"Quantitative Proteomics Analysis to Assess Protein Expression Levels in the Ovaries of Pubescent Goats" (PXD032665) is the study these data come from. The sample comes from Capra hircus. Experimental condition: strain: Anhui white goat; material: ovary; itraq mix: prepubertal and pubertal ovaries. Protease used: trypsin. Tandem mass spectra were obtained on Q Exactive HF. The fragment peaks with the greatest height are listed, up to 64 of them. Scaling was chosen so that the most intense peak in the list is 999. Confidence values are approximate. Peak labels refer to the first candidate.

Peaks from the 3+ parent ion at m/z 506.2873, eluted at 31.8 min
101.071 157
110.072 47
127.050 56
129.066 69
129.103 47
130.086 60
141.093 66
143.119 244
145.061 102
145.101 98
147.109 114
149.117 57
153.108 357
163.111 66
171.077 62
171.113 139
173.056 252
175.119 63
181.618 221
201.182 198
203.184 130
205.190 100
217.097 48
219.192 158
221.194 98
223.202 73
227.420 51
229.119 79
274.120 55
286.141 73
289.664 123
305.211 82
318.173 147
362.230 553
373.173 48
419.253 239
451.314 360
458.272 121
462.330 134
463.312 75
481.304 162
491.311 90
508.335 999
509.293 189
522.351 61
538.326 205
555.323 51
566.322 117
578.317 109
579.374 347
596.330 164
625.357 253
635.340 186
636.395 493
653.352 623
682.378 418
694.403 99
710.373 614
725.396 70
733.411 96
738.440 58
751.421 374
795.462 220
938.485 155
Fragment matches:
* 305.211 = whole tag
* 362.230 = b1
* 451.314 = y1
* 481.304 = a2
* 509.293 = b2
* 522.351 = y2
* 578.317 = y8^2+
* 579.374 = y3
* 596.330 = b3
* 625.357 = a4
* 635.340 = b4-H2O
* 653.352 = b4
* 733.411 = y4-H2O
* 751.421 = y4
* 938.485 = b6
Proposed peptides:
1) (+304.21)-GFSGLD(+57.02)GAK(+304.21): medium, 70%
2) something unlisted: very low, 30%
Observed mass: 1515.840 Da